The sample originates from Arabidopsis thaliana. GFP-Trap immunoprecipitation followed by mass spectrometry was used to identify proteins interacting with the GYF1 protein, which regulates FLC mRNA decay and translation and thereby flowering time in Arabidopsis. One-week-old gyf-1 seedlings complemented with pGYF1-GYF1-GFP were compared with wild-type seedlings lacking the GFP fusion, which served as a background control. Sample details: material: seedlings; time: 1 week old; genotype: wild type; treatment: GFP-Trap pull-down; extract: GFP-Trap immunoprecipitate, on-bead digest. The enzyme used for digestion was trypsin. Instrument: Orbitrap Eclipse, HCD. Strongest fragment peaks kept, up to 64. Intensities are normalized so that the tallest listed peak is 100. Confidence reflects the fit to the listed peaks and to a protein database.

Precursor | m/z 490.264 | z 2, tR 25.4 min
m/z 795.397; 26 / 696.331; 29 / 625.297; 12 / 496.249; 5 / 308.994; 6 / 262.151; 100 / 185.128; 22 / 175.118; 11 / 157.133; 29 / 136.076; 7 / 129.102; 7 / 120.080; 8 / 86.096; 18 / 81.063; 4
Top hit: AIVAESYAR
Chance of being right: 0.99
Modifications: none
Molecular formula: C43H70N12O14
Bond coverage: 5 of 8
Observed mass: 978.513 Da
Stretches of unproven order: A1-I2, S6-A8
Annotated peaks: 157.133: a2; 696.331: y6; 795.397: y7; 185.128: b2; 86.096: imm(L/I); 625.297: y5; 175.118: y1; 136.076: imm(Y); 496.249: y4